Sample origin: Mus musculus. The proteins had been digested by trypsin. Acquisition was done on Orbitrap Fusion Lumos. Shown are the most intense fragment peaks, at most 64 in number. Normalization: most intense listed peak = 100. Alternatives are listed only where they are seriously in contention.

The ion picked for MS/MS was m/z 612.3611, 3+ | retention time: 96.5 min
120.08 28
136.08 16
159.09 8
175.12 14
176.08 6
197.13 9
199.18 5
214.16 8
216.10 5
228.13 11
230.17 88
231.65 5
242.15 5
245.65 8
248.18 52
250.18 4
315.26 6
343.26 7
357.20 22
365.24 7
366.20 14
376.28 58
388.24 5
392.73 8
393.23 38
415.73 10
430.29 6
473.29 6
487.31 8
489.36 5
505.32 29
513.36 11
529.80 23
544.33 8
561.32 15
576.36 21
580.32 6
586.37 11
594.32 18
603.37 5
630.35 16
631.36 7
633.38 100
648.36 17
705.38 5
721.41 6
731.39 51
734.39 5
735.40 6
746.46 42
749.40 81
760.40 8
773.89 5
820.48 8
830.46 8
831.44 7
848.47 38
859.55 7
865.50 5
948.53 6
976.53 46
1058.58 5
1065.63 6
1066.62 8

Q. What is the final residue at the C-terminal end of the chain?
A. It is lysine (K).

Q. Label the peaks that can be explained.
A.
376.28 → y1
505.32 → y2
576.36 → y3
633.38 → y4
746.46 → y5
859.55 → y6
393.23 → b1
561.32 → b3
648.36 → b4
749.40 → b5
848.47 → b6
976.53 → b7
487.31 → y2-H2O
630.35 → b4-H2O
731.39 → b5-H2O
830.46 → b6-H2O
365.24 → a1
721.41 → a5
820.48 → a6
948.53 → a7
214.16 → QI-CO internal
228.13 → VQ internal
242.15 → QI internal
136.08 → Imm-Y
230.17 → intact tag

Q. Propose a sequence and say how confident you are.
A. (+229.16)-YPASTVQILGAEK(+229.16)
Conf.: 0.99

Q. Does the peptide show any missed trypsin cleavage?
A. Missed sites: 0.

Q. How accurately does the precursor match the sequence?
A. Using the theoretical m/z of 612.3608, one obtains an error of +0.5 ppm.

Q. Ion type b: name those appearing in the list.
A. b1, b3, b4, b5, b6 and b7.

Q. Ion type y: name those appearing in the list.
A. y1, y2, y3, y4, y5 and y6.